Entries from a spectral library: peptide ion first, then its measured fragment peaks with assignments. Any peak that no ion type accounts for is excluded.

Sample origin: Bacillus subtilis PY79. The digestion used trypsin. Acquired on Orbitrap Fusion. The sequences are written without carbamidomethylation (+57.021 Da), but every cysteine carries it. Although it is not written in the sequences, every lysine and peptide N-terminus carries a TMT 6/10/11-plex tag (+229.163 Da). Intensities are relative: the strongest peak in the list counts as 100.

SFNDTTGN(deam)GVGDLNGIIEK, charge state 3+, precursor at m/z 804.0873
230.170;100.0 (intact tag)
376.276;86.1 (y1+)
618.404;42.7 (y3+)
693.343;32.2 (b4+)
505.320;30.8 (y2+)
120.081;18.1 (F immonium)
794.385;17.4 (b5+)
1124.508;14.5 (b9+)
1067.487;11.6 (b8+)
788.511;10.4 (y5+)
952.460;9.4 (b7+)
895.438;8.9 (b6+)
Est. probability: 0.95

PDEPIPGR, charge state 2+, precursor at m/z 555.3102
1109.620;100.0 (p+)
230.171;55.1 (intact tag)
539.333;44.1 (y5+)
442.252;36.5 (b2+)
571.295;34.7 (b3+)
668.372;31.3 (y6+)
312.168;25.6 (y3-NH3+)
753.438;22.7 (a5+)
781.432;22.1 (b5+)
329.195;19.8 (y3+)
175.120;19.0 (y1+)
650.365;12.8 (y6-H2O+)
543.300;8.4 (a3+)
783.403;5.0 (y7+)
158.093;4.4 (y1-NH3+)
215.115;4.1 (y2-NH3+)
102.055;2.8 (E immonium)
Est. probability: 0.99

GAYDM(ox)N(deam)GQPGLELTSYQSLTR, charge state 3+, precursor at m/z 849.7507
636.321;100.0 (b4+)
230.171;78.4 (intact tag)
955.488;67.5 (y8+)
1068.566;44.7 (y9+)
1197.612;44.6 (y10+)
854.440;43.6 (y7+)
1019.465;40.9 (b8-CH4SO+)
1083.464;40.6 (b8+)
175.119;37.4 (y1+)
834.384;33.3 (b6-CH4SO+)
521.293;29.6 (b3+)
1464.770;28.1 (y13+)
136.076;27.8 (Y immonium)
783.356;24.3 (b5+)
891.406;23.7 (b7-CH4SO+)
397.209;22.8 (int(PGLE))
1122.517;22.1 (y20-NH3++)
767.407;20.0 (y6+)
358.230;20.0 (b2+)
268.166;19.0 (int(PGL))
1095.510;15.5 (y19++)
1055.467;14.7 (a8+)
955.400;13.0 (b7+)
898.384;12.8 (b6+)
101.071;12.8 (Q immonium)
719.358;12.4 (b5-CH4SO+)
1367.719;11.2 (y12+)
476.283;10.8 (y4+)
493.298;10.7 (a3+)
Est. probability: 0.99